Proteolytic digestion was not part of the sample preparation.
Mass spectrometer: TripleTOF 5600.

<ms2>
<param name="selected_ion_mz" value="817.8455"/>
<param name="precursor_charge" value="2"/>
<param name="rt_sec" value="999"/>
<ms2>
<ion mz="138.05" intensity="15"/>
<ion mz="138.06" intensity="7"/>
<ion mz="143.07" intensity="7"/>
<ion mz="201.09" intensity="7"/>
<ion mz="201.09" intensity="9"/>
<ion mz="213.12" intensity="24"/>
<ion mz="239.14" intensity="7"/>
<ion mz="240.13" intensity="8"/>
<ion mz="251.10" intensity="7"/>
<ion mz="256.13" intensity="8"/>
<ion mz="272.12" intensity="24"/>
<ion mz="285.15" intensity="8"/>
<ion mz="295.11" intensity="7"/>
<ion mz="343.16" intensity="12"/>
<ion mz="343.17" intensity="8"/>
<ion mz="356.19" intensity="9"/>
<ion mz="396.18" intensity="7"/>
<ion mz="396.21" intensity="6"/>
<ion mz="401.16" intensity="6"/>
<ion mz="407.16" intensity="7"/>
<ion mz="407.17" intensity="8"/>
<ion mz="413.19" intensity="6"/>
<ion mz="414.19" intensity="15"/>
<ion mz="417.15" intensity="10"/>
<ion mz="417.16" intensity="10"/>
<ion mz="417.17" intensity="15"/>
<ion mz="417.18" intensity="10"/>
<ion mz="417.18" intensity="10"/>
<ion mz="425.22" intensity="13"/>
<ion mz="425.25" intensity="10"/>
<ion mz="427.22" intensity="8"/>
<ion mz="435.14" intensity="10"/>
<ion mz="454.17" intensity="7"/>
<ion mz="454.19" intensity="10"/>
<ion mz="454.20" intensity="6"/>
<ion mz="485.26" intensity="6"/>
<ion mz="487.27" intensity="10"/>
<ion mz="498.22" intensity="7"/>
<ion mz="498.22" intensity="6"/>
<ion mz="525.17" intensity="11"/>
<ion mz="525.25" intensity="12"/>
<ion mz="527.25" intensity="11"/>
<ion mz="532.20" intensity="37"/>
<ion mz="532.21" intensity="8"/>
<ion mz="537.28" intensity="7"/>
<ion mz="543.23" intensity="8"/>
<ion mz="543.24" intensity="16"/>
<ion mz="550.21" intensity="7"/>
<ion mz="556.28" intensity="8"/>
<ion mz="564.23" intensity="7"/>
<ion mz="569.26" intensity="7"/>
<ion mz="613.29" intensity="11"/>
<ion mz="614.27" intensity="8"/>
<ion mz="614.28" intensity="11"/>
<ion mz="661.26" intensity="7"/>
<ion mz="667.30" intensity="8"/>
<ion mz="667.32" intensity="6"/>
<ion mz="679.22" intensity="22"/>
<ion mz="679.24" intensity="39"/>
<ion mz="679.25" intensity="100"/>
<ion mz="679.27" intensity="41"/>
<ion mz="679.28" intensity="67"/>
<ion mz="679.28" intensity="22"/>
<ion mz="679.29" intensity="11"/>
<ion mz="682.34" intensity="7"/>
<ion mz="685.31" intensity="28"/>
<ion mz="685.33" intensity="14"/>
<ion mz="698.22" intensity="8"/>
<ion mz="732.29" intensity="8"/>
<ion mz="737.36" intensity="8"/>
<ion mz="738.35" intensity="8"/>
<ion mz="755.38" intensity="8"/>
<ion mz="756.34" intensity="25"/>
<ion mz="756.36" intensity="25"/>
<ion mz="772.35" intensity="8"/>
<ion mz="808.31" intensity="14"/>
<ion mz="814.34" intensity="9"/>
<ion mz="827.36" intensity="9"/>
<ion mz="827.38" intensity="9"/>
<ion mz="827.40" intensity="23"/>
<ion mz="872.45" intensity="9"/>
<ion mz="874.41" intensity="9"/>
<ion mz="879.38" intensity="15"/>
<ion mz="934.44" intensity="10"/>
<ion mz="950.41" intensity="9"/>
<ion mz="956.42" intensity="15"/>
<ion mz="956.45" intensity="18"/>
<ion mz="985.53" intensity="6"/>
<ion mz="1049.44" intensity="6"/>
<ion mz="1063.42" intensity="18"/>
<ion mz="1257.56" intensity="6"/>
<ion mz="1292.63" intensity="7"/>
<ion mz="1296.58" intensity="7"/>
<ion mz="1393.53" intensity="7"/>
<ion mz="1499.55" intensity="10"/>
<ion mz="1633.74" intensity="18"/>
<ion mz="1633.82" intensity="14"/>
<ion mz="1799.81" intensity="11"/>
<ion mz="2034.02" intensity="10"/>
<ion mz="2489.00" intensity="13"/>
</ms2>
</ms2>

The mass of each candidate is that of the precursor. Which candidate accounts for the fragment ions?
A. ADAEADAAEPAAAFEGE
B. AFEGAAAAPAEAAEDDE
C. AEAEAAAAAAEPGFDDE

C

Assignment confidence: 0.99
Identified fragments: 201.09 (b2), 272.12 (b3), 285.15 (int. AAAA), 417.18 (int. PGFD), 454.19 (b5-H2O), 532.21 (int. PGFDD), 543.24 (b6), 614.28 (b7), 661.26 (y6-H2O), 667.30 (b8-H2O), 679.25 (y6), 685.31 (b8), 738.35 (b9-H2O), 756.36 (b9), 808.31 (y7), 827.40 (b10), 956.45 (b11), 1257.56 (b14)